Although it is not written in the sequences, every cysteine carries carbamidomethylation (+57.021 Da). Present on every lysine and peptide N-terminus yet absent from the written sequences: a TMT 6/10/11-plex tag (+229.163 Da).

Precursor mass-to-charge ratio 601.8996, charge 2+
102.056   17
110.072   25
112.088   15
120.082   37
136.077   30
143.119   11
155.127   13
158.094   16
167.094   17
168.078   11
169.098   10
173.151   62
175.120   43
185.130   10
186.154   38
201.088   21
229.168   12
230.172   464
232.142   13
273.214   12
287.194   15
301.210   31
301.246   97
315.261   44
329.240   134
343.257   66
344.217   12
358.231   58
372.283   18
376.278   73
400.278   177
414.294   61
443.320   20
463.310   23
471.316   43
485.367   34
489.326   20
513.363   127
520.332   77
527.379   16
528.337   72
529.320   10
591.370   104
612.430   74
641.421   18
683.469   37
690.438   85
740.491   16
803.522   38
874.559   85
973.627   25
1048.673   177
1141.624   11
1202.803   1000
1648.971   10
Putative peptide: VAIVAGSK
Probability correct: 99%
Mods: only the fixed ones | Molecular formula: C49[13C]8H101N11[15N]2O14 | Theoretical neutral mass: 1201.7800 Da | Precursor mass error: +3.9 ppm | Matched intensity: 44% | Observed mass: 1201.785 Da | Cleavage: one end was not made by the enzyme | Stretches of unproven order: none
Peaks accounted for:
376.278 → y1
463.310 → y2
520.332 → y3
591.370 → y4
690.438 → y5
803.522 → y6
874.559 → y7
329.240 → b1
400.278 → b2
513.363 → b3
612.430 → b4
683.469 → b5
740.491 → b6
301.246 → a1
372.283 → a2
485.367 → a3
230.172 → cleaved tag

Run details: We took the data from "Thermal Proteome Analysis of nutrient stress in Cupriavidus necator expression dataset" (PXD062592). Material from Cupriavidus necator H16 was analysed. Conditions of this sample: strain: H16; material: cells. Protein digestion was performed with trypsin. Measurements were performed with Q Exactive as the instrument. The peak lists were processed by MaxQuant, which moves fragments of known charge to their 1+ m/z.